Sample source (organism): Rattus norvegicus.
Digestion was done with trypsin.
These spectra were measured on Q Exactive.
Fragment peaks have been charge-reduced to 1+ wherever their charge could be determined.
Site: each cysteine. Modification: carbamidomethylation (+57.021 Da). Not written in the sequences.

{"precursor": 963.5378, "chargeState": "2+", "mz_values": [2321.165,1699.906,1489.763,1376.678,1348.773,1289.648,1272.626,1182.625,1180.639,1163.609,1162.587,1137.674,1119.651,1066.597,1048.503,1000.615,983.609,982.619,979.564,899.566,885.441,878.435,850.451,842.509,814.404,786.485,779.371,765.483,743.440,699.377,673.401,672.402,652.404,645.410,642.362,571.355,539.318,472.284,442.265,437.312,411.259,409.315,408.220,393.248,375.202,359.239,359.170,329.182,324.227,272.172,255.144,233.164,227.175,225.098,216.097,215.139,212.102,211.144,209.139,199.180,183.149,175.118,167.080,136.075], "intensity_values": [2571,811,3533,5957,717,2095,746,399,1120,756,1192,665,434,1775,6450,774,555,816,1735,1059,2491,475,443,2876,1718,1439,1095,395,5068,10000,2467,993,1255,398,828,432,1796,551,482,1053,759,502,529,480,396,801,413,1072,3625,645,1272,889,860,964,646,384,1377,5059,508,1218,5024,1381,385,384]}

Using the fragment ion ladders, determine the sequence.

From precursor m/z 963.5378 and charge 2+, the neutral mass comes to 1925.061 Da.

Series: y; read from: C-terminus; start: water plus a proton (19.018):
y1 175.118: +156.100 = R
y3 359.239: +184.121 = tentatively A + L/I, order unknown
y? 642.362: +283.123 = tentatively P + W, order unknown
y? 699.377: +57.015 = G
y? 814.404: +115.027 = D
y? 885.441: +71.037 = A
y? 1048.503: +163.062 = Y
y? 1289.648: +241.145 = tentatively L/I + Q, order unknown
y? 1376.678: +87.030 = S
y? 1489.763: +113.085 = L/I
y? 1699.906: +210.143 = tentatively L/I + P, order unknown
MH+ exceeds the last y ion by 226.16, corresponding to tentatively L/I + L/I

The b series goes from the N-terminus, and its starting value is a proton (1.007):
b2 227.175: +226.168 = tentatively L/I + L/I
b3 324.227: +97.052 = P
b4 437.312: +113.085 = L/I
b? 765.483: +328.171 = residues left unassigned

Given the precursor mass, the b ion at 765.483 and the y ion at 1289.648 break bonds that are 128.06 apart: Q
Given the precursor mass, the b ion at 765.483 and the y ion at 1048.503 break bonds that are 113.09 apart: L/I

Sequence with mass gaps: <gap 226.168>PLLSQLYADG<gap 283.123><gap 184.121>R. Leu and Ile weigh the same, so both are written L.

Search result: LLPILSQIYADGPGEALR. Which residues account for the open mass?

- LL: calculated 226.168, observed 226.168
- PGE: calculated 283.117, observed 283.123
- AL: calculated 184.121, observed 184.121
Its calculated mass is 1925.062 Da, and the precursor gives 1925.061.

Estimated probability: 99%
Peaks accounted for: immonium Y 136.075, y1+ 175.118, internal LP-CO 183.149, a2+ 199.180, internal LP 211.144, internal GPG 212.102, internal SQ 216.097, b2+ 227.175, b3+ 324.227, internal LSQ 329.182, y3+ 359.239, a4+ 409.315, internal PILS 411.259, b4+ 437.312, internal ILSQ 442.265, internal PILSQ 539.318, y6+ 642.362, internal PILSQI 652.404, y7+ 699.377, b7+ 765.483, y8+ 814.404, y16++ 850.451, y9+ 885.441, y10+ 1048.503, y12-NH3+ 1272.626, y12+ 1289.648, y13+ 1376.678, y14+ 1489.763, y16+ 1699.906